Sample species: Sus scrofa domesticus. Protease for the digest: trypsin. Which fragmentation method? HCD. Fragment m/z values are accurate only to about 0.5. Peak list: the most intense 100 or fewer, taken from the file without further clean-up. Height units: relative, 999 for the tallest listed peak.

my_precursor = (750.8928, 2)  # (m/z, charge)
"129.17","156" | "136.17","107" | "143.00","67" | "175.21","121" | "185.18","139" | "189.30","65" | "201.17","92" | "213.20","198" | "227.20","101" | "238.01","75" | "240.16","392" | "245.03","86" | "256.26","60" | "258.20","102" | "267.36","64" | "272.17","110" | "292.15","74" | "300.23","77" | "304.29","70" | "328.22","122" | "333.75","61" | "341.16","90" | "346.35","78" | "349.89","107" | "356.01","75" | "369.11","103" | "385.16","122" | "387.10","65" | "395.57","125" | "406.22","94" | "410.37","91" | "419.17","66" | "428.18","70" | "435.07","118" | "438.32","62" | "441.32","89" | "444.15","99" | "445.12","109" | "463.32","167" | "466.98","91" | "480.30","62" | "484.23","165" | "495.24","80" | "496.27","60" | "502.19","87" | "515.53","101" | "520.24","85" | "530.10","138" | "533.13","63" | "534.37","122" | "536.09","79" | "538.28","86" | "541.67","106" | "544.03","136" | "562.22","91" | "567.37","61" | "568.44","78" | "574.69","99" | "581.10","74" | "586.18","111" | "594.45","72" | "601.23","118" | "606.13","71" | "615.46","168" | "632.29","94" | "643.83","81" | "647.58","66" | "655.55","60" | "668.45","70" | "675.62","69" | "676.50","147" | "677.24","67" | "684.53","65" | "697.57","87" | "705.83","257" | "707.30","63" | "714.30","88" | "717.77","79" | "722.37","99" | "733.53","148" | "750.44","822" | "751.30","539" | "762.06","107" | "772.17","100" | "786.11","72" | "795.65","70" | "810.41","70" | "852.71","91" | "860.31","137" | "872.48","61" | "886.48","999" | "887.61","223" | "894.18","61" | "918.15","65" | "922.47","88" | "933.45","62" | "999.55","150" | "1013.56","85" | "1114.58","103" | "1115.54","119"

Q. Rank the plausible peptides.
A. EQEDLPLYQLPR
Certainty: 99%

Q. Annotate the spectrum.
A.
mz,ion
175.21,y1
272.17,y2
385.16,y3
676.50,y5
886.48,y7
999.55,y8
1114.58,y9
258.20,b2
387.10,b3
502.19,b4
615.46,b5
495.24,y4-H2O
240.16,b2-H2O
369.11,b3-H2O
484.23,b4-H2O
136.17,imm. Y
887.61,y7 isotope

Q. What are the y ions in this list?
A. y1, y2, y3, y5, y7, y8 and y9.

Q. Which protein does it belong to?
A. InaD-like protein (PATJ, A0A8D1B223), residues 1010 to 1021; it is shared, with other genes numbering 15.